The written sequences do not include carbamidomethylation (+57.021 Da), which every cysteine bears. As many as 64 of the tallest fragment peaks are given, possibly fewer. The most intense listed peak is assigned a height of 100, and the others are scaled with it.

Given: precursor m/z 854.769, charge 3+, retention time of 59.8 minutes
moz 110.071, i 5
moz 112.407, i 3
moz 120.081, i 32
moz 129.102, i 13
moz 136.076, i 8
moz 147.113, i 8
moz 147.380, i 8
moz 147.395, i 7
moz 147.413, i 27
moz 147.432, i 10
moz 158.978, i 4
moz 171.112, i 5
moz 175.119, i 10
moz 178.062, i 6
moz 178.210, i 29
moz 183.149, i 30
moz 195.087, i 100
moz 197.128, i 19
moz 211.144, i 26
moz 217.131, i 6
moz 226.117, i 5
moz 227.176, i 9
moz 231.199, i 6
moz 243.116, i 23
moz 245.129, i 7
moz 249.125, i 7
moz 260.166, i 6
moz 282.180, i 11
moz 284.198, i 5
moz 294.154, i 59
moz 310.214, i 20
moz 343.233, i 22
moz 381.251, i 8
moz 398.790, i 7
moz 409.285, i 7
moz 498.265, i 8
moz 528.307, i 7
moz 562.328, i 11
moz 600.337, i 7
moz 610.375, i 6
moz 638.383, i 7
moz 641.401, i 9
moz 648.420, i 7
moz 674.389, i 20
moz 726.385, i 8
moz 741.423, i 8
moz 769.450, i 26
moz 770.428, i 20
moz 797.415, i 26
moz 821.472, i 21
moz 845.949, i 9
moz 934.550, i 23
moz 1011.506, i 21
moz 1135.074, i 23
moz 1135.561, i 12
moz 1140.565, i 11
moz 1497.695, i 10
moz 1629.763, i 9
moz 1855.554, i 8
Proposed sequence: GHVPVLAFIMEDLEDVALDHVDK
Assignment confidence: near certain, 99%
PTMs: none
Theoretical neutral mass: 2561.2836 Da
Explained intensity: 55%
Bond coverage: 12 of 22
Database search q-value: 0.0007
Observed mass: 2561.285 Da
Stretches of unproven order: G1-H2, P4-A7, E11-L13, D15-V16, L18-D19, H20-D22
Peak labels:
mz,ion
110.071,Imm-H
120.081,Imm-F
129.102,y1-H2O
147.113,y1
171.112,int VA
195.087,b2
197.128,int VP
245.129,int IM
284.198,int VLA
294.154,b3
310.214,int PVL
381.251,int PVLA
409.285,int VPVL
498.265,y4
641.401,int PVLAFI
674.389,b7
726.385,y6
797.415,y7
821.472,b8
934.550,b9
1011.506,y9
1135.074,y20++
1135.561,y20++ iso1
1140.565,y10
1497.695,y13

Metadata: Peptides were fragmented with HCD and the spectra were recorded on Orbitrap Fusion ETD. No biological sample was used; the peptides were synthesised.